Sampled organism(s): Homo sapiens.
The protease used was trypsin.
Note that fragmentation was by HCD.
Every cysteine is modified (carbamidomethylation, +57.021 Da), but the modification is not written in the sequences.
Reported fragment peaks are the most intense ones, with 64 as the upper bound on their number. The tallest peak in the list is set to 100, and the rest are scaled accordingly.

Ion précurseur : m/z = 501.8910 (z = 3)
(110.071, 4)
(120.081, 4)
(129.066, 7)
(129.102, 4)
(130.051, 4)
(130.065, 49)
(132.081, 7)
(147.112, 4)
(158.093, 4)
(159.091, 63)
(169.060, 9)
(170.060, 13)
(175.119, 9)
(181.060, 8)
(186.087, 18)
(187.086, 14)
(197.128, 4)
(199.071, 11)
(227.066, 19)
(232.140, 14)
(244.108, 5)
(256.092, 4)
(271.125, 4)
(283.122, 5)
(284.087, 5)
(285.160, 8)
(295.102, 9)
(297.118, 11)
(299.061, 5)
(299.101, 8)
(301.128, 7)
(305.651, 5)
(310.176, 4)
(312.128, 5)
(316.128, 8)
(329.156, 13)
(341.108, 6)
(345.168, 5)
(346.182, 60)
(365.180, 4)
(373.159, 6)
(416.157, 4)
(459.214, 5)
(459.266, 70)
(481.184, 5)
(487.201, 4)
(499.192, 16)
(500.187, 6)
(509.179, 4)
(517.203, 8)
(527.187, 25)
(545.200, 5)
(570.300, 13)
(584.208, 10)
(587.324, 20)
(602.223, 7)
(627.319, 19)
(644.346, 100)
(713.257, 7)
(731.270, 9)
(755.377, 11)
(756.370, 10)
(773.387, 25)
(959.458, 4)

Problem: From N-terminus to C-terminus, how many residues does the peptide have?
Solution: Length: 13 residues.

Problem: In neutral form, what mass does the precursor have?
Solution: Neutral mass: 1502.651 Da; formula: (m/z − 1.00728) × 3.

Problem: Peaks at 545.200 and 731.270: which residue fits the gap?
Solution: The match is tryptophan (W): gap 186.070, residue mass 186.079.

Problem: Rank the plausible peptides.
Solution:
1) EDGGWWEGQINGR: 0.99

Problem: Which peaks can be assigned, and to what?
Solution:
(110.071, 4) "unassigned"
(120.081, 4) "unassigned"
(129.066, 7) "unassigned"
(129.102, 4) "unassigned"
(130.051, 4) "unassigned"
(130.065, 49) "unassigned"
(132.081, 7) "unassigned"
(147.112, 4) "unassigned"
(158.093, 4) "y(1)-NH3"
(159.091, 63) "imm(W)"
(169.060, 9) "unassigned"
(170.060, 13) "unassigned"
(175.119, 9) "y(1)"
(181.060, 8) "unassigned"
(186.087, 18) "int(GQ)"
(187.086, 14) "unassigned"
(197.128, 4) "unassigned"
(199.071, 11) "unassigned"
(227.066, 19) "b(2)-H2O"
(232.140, 14) "y(2)"
(244.108, 5) "int(GW)"
(256.092, 4) "unassigned"
(271.125, 4) "unassigned"
(283.122, 5) "unassigned"
(284.087, 5) "b(3)-H2O"
(285.160, 8) "unassigned"
(295.102, 9) "unassigned"
(297.118, 11) "unassigned"
(299.061, 5) "unassigned"
(299.101, 8) "unassigned"
(301.128, 7) "int(GGW)"
(305.651, 5) "unassigned"
(310.176, 4) "unassigned"
(312.128, 5) "unassigned"
(316.128, 8) "int(WE)"
(329.156, 13) "y(3)-NH3"
(341.108, 6) "b(4)-H2O"
(345.168, 5) "unassigned"
(346.182, 60) "y(3)"
(365.180, 4) "unassigned"
(373.159, 6) "unassigned"
(416.157, 4) "int(DGGW)"
(459.214, 5) "unassigned"
(459.266, 70) "y(4)"
(481.184, 5) "unassigned"
(487.201, 4) "unassigned"
(499.192, 16) "unassigned"
(500.187, 6) "unassigned"
(509.179, 4) "unassigned"
(517.203, 8) "a(5)"
(527.187, 25) "b(5)-H2O"
(545.200, 5) "b(5)"
(570.300, 13) "y(5)-NH3"
(584.208, 10) "unassigned"
(587.324, 20) "y(5)"
(602.223, 7) "unassigned"
(627.319, 19) "y(6)-NH3"
(644.346, 100) "y(6)"
(713.257, 7) "unassigned"
(731.270, 9) "b(6)"
(755.377, 11) "y(7)-H2O"
(756.370, 10) "unassigned"
(773.387, 25) "y(7)"
(959.458, 4) "y(8)"

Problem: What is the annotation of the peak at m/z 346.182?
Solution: The ion y(3) gives the peak at m/z 346.182; it corresponds to the last 3 residues (NGR), charge 1+.

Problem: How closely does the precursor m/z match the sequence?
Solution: Taking 501.8919 as the calculated m/z, the error equals -1.8 ppm.

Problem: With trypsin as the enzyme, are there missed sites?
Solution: No.